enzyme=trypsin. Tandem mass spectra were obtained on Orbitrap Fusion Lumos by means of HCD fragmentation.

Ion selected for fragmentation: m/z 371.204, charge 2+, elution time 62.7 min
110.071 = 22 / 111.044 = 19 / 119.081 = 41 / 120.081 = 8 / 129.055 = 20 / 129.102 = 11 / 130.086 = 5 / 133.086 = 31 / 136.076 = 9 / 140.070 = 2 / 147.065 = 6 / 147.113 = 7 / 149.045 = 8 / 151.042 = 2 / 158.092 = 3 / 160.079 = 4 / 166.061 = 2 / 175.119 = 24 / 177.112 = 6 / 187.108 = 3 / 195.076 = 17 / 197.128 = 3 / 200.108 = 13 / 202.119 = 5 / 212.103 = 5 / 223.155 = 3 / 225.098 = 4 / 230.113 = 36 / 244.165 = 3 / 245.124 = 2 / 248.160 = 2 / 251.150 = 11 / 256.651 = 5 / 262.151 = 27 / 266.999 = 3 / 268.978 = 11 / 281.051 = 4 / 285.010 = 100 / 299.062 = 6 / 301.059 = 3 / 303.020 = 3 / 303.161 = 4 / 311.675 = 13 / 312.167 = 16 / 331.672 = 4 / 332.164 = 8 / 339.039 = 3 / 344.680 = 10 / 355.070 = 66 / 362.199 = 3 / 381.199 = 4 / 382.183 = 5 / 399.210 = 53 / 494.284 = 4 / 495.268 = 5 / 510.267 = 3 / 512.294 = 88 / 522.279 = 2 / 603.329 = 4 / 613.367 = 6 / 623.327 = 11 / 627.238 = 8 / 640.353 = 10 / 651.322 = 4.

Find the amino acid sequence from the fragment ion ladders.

The 2+ precursor at m/z 371.204 corresponds to a neutral mass of 740.393 Da.

y series | from C-terminus | start H2O + H+ (19.018):
y1 175.119: +156.101 = R
y2 262.151: +87.032 = S
y3 399.210: +137.059 = H
y4 512.294: +113.084 = L/I
y? 640.353: +128.059 = a gap that may be Q, or A + G (this step gives no order)
From the last y ion up to MH+: 101.05 = T

Together the steps give T<gap 128.059>LHSR, with each open stretch written as its mass. Any L could be I.

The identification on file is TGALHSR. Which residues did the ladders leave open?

128.059 = GA (calculated 128.059)
The whole peptide comes to 740.393 Da, against 740.393 measured.

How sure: 99%
Fragment annotation: [(512.294, "y4"), (399.210, "y3"), (230.113, "b3"), (262.151, "y2"), (175.119, "y1"), (110.071, "Imm-H"), (312.167, "y6-NH3 2+"), (311.675, "y6-H2O 2+"), (251.150, "int. LH"), (623.327, "y6-NH3"), (640.353, "y6"), (382.183, "y3-NH3"), (256.651, "y4 2+"), (212.103, "b3-H2O"), (495.268, "y4-NH3"), (202.119, "a3"), (225.098, "int. HS"), (381.199, "y3-H2O"), (494.284, "y4-H2O"), (362.199, "p-H2O 2+"), (223.155, "int. LH-CO"), (158.092, "y1-NH3"), (245.124, "y2-NH3")]